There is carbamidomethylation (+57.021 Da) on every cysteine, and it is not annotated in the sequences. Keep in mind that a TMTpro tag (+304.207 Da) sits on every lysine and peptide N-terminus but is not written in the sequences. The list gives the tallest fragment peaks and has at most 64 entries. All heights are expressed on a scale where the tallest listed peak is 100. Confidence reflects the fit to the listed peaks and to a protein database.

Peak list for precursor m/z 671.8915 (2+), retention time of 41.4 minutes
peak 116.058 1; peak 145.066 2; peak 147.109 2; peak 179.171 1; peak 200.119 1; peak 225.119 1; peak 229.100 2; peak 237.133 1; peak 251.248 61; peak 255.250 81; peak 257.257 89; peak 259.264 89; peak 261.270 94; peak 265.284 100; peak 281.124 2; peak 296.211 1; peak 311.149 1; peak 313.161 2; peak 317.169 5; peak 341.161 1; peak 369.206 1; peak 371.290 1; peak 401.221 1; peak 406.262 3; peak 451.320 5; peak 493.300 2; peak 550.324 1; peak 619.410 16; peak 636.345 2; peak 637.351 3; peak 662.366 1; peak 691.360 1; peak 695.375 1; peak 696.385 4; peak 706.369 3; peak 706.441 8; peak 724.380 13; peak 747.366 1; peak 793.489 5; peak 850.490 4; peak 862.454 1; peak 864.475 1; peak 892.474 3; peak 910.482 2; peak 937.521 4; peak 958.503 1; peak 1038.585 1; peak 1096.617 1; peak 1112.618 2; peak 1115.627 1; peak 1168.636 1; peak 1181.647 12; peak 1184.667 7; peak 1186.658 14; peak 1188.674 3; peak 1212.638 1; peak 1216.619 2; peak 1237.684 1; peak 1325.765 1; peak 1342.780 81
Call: TSGSSPAK
Confidence: good
Not ruled out: -
PTMs: only the fixed ones | Formula: C45[13C]14H101N11[15N]4O19 | Calculated monoisotopic mass: 1341.7749 Da | Share of listed intensity explained: 21% | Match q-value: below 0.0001 | Precursor neutral mass: 1341.768 Da
Explained peaks:
451.32: y1
619.41: y3
706.44: y4
793.49: y5
850.49: y6
937.52: y7
406.26: b1
493.30: b2
550.32: b3
637.35: b4
724.38: b5
892.47: b7
706.37: b5-H2O
696.39: a5
864.48: a7
1342.78: prec

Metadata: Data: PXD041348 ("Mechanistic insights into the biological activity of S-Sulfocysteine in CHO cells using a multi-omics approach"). Taxonomy: Cricetulus griseus. The sample: run type: fraction series; strain: CHO-K1 GS; material: cells; extract: tryptic peptides, high pH reversed-phase fraction; fraction: fraction 3. Digestion of the proteins employed trypsin. MS used: timsTOF Pro.